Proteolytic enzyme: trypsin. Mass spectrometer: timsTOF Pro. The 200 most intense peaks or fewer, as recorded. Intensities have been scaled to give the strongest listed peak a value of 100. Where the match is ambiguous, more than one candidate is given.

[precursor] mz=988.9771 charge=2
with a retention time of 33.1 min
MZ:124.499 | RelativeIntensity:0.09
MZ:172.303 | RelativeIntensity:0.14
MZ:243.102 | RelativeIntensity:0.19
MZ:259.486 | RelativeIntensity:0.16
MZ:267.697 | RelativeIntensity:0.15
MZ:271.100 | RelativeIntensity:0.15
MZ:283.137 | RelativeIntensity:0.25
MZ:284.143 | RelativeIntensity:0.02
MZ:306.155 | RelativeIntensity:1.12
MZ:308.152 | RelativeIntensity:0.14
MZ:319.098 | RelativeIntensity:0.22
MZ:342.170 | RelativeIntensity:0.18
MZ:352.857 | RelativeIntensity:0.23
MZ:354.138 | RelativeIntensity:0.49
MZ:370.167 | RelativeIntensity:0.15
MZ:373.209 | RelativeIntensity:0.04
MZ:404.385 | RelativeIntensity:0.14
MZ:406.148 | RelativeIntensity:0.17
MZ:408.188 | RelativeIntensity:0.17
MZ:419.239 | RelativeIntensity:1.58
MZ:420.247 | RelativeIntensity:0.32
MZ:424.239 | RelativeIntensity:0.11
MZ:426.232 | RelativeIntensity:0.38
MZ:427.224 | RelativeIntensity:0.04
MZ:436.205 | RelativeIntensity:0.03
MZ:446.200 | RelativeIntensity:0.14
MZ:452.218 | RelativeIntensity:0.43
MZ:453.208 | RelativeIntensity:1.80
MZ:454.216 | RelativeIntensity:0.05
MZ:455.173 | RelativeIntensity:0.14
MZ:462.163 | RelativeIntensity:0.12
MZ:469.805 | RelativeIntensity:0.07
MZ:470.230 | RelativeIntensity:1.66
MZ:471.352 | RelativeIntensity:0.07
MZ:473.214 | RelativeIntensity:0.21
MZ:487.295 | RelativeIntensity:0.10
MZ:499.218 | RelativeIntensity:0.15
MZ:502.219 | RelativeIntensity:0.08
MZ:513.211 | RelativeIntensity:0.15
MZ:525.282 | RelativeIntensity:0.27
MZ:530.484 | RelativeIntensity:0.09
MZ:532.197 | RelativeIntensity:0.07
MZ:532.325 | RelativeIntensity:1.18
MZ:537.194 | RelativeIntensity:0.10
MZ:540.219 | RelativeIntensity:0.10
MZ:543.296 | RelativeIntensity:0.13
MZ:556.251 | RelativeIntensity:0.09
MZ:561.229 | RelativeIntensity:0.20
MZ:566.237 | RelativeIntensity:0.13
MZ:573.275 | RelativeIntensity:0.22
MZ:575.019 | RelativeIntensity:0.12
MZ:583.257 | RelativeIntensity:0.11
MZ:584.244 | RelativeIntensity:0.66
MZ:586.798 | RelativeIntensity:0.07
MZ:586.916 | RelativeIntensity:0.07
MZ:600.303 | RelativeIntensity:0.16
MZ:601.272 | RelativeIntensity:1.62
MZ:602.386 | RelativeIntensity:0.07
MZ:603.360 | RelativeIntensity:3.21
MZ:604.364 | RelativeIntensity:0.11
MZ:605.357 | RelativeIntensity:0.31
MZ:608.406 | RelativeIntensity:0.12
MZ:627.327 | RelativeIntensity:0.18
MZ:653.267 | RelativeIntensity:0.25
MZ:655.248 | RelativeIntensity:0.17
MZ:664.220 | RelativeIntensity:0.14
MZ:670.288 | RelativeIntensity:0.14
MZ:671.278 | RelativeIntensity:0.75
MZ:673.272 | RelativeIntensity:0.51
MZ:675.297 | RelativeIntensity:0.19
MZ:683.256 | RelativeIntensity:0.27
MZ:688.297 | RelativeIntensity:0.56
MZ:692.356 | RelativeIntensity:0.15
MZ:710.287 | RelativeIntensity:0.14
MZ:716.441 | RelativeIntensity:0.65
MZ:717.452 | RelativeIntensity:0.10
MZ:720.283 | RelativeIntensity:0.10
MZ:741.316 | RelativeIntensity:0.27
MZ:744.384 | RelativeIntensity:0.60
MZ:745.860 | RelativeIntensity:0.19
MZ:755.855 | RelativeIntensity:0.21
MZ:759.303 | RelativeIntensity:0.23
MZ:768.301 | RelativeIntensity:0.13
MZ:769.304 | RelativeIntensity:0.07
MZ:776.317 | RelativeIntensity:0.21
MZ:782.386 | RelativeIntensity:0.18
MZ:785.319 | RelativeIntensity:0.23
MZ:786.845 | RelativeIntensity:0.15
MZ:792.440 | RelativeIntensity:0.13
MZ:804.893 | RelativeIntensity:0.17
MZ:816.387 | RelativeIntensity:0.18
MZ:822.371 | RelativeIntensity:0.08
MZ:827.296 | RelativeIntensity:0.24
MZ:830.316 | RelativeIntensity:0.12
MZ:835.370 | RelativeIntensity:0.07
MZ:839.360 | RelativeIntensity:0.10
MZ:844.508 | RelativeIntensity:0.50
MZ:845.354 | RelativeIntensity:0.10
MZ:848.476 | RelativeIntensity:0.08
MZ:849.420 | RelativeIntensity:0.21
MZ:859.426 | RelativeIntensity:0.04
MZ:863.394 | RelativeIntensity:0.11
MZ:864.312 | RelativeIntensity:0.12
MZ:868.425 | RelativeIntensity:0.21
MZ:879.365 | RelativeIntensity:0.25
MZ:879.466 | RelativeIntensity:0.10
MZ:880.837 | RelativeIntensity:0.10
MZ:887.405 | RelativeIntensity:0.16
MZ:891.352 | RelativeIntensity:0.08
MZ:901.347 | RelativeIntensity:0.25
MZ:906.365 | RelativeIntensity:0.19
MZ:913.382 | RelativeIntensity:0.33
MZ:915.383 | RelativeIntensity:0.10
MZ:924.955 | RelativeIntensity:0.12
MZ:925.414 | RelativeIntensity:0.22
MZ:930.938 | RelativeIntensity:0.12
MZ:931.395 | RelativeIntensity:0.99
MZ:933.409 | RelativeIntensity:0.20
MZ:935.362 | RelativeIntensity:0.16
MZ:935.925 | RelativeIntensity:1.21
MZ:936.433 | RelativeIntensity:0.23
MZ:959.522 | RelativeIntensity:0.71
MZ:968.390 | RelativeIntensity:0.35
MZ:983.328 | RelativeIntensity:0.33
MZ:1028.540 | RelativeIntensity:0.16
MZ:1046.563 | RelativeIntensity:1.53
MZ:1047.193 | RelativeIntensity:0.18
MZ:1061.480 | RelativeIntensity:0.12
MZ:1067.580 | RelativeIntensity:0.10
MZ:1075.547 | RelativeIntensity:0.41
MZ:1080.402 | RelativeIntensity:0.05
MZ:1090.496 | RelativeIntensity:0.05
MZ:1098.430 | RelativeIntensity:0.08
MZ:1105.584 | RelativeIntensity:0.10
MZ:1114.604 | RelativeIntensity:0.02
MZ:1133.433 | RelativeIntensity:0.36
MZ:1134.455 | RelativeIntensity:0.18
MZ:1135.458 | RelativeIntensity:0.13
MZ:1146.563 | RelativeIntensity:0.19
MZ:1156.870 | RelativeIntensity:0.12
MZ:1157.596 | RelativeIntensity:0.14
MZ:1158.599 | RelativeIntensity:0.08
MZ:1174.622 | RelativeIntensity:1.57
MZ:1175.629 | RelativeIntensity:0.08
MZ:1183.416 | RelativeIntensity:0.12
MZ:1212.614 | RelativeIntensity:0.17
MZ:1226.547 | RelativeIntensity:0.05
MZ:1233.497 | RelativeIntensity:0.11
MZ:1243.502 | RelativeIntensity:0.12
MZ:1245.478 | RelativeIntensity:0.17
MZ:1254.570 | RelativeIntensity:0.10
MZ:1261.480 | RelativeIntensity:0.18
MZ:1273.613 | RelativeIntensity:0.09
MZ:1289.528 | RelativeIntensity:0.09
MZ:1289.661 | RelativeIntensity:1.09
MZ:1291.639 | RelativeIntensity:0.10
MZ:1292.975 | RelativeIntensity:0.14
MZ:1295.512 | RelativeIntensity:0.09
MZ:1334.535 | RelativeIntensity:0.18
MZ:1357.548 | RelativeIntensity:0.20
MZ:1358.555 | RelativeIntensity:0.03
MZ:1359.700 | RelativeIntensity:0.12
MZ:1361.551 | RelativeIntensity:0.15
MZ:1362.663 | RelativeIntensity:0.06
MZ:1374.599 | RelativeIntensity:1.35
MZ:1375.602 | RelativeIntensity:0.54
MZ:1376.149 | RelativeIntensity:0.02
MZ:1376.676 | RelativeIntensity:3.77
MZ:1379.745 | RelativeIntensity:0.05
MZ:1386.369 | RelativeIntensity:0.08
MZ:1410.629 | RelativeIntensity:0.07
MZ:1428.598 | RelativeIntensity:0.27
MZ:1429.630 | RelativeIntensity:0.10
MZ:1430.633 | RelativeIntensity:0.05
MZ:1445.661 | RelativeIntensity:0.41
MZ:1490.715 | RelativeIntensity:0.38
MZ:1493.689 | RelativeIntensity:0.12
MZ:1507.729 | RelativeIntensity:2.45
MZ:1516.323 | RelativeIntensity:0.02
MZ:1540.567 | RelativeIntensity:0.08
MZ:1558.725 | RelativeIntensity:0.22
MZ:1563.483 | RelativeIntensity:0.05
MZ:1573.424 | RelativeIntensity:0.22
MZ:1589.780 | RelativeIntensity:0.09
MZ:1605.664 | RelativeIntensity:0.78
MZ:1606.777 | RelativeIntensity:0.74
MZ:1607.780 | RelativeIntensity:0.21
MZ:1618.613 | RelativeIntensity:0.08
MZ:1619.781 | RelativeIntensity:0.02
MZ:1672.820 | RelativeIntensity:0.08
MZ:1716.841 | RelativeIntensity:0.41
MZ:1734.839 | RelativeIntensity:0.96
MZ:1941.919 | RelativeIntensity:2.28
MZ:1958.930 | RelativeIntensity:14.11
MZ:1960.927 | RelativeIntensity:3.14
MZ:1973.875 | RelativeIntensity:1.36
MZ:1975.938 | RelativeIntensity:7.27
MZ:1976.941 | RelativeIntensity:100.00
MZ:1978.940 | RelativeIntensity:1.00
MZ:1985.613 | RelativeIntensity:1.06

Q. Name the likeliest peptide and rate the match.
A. QNQVMSDQSDQIALLMR (confidence 0.99)

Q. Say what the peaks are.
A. 306.16 = y2; 354.14 = b3-NH3; 419.24 = y3; 452.22 = b4-H2O; 453.21 = b4-NH3; 470.23 = b4; 532.33 = y4; 573.28 = a5; 583.26 = b5-H2O; 584.24 = b5-NH3; 601.27 = b5; 603.36 = y5; 604.36 = y5 iso1; 670.29 = b6-H2O; 671.28 = b6-NH3; 688.30 = b6; 716.44 = y6; 745.86 = y13-NH3++; 785.32 = b7-H2O; 844.51 = y7; 859.43 = y15-NH3++; 913.38 = b8-H2O; 924.96 = y16++; 931.40 = b8; 959.52 = y8; 1028.54 = y9-H2O; 1046.56 = y9; 1133.43 = b10; 1157.60 = y10-NH3; 1158.60 = y10-NH3 iso1; 1174.62 = y10; 1175.63 = y10 iso1; 1243.50 = b11-H2O; 1261.48 = b11; 1289.66 = y11; 1357.55 = b12-NH3; 1358.56 = b12-NH3 iso1; 1374.60 = b12; 1375.60 = b12 iso1; 1376.68 = y12; 1428.60 = b13-NH3; 1490.72 = y13-NH3; 1507.73 = y13; 1558.73 = b14; 1589.78 = y14-NH3; 1606.78 = y14; 1607.78 = y14 iso1; 1716.84 = y15-H2O; 1734.84 = y15; 1976.94 = precursor

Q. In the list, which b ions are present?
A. b4, b5, b6, b8, b10, b11, b12 and b14.

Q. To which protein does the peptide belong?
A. Coronin (PDIGIT_LOCUS10361, A0A9W4XX81), residues 569 to 585.

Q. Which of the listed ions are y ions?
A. y2, y3, y4, y5, y6, y7, y8, y9, y10, y11, y12, y13, y14, y15 and y16.